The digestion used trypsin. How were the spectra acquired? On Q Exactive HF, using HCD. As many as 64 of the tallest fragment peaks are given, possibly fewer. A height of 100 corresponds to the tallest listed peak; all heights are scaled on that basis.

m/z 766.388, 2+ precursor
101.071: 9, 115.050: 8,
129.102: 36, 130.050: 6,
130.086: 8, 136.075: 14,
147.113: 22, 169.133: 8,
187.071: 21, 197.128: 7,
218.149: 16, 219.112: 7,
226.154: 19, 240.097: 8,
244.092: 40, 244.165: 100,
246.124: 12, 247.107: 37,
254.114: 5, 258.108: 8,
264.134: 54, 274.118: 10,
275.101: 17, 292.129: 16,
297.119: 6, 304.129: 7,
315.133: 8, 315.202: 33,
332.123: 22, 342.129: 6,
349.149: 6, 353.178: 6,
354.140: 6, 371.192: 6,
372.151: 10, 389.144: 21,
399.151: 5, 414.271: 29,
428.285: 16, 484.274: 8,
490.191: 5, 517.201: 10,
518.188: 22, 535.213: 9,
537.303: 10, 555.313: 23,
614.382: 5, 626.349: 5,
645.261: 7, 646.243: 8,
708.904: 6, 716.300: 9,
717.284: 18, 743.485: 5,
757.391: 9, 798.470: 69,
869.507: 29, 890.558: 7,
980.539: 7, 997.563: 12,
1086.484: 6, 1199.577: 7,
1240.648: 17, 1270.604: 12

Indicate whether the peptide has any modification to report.
Negative.

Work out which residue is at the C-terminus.
The residue is lysine (K).

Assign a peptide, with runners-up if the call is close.
QYGGEQAPSSVLAPK
Reliability: 99%

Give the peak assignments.
y2 (244.165); y8 (798.470); a2 (264.134); GGE internal (244.092); y1-H2O (129.102); y3 (315.202); y9 (869.507); PSSVLA internal (555.313); y1 (147.113); b3-NH3 (332.123); b5-NH3 (518.188); GE internal (187.071); b4-NH3 (389.144); y2-H2O (226.154); b7-NH3 (717.284); b2-NH3 (275.101); y13 (1240.648); b2 (292.129); y4 (428.285); immonium Y (136.075); y10 (997.563); b13-H2O (1270.604); b5-H2O (517.201); b2-H2O (274.118); GGEQ internal (372.151); a1 (101.071); b7-H2O (716.300); b5 (535.213); parent-H2O++ (757.391); b6-NH3 (646.243); EQ-H2O internal (240.097); GG internal (115.050); PSSVL internal (484.274); y1-NH3 (130.086); EQ internal (258.108); y10-NH3 (980.539); b6-H2O (645.261); b3 (349.149); b11-H2O (1086.484); PSSV internal (371.192); y6 (614.382)